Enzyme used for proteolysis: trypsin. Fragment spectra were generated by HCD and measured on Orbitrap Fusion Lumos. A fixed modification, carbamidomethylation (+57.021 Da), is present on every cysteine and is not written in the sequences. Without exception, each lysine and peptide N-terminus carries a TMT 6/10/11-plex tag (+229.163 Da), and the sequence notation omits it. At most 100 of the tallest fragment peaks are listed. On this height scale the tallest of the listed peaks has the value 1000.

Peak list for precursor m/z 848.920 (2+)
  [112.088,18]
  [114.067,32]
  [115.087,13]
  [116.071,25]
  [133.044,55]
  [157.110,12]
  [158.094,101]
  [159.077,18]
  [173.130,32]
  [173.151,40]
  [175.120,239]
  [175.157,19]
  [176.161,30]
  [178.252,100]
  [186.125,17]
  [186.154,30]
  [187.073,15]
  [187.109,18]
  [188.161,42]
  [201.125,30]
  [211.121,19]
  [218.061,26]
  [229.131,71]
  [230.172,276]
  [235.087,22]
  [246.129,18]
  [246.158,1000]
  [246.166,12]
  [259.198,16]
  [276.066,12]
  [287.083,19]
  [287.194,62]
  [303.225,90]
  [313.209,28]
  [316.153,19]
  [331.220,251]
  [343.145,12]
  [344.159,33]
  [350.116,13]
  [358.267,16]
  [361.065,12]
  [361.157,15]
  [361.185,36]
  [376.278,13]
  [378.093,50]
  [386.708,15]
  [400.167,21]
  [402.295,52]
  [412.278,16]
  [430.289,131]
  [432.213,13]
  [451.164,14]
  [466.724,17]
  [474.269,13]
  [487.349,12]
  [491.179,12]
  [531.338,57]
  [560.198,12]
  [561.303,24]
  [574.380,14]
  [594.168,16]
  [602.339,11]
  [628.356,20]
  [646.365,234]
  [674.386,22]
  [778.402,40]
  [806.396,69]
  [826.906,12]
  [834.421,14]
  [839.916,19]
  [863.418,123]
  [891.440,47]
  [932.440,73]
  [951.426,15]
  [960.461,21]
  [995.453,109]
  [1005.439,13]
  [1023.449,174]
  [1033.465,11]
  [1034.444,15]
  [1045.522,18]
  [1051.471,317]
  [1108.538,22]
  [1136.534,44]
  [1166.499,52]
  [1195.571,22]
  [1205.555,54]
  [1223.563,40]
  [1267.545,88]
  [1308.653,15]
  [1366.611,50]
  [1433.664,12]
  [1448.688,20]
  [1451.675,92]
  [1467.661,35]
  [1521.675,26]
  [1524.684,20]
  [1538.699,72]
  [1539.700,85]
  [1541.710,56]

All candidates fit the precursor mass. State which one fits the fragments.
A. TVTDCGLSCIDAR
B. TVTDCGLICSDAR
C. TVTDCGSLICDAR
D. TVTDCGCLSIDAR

(D)

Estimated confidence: 99%
Annotated peaks: 175.120 [y(1)], 246.158 [y(2)], 361.185 [y(3)], 474.269 [y(4)], 561.303 [y(5)], 674.386 [y(6)], 834.421 [y(7)], 891.440 [y(8)], 1051.471 [y(9)], 1166.499 [y(10)], 1267.545 [y(11)], 1366.611 [y(12)], 331.220 [b(1)], 430.289 [b(2)], 531.338 [b(3)], 646.365 [b(4)], 806.396 [b(5)], 863.418 [b(6)], 1023.449 [b(7)], 1136.534 [b(8)], 1223.563 [b(9)], 1451.675 [b(11)], 157.110 [y(1)-H2O], 158.094 [y(1)-NH3], 229.131 [y(2)-NH3], 344.159 [y(3)-NH3], 1033.465 [y(9)-H2O], 1034.444 [y(9)-NH3], 412.278 [b(2)-H2O], 628.356 [b(4)-H2O], 1005.439 [b(7)-H2O], 1205.555 [b(9)-H2O], 1433.664 [b(11)-H2O], 303.225 [a(1)], 402.295 [a(2)], 778.402 [a(5)], 995.453 [a(7)], 1108.538 [a(8)], 1195.571 [a(9)], 839.916 [precursor-H2O^2+], 159.077 [internal DA-CO], 173.130 [internal VT-CO], 187.073 [internal DA], 201.125 [internal VT], 218.061 [internal CG], 276.066 [internal DC], 316.153 [internal VTD], 343.145 [internal CLS-H2O], 361.157 [internal CLS], 378.093 [internal CGC], 491.179 [internal CGCL], 112.088 [Imm-R-NH3], 133.044 [Imm-C(cam)], 230.172 [cleaved tag]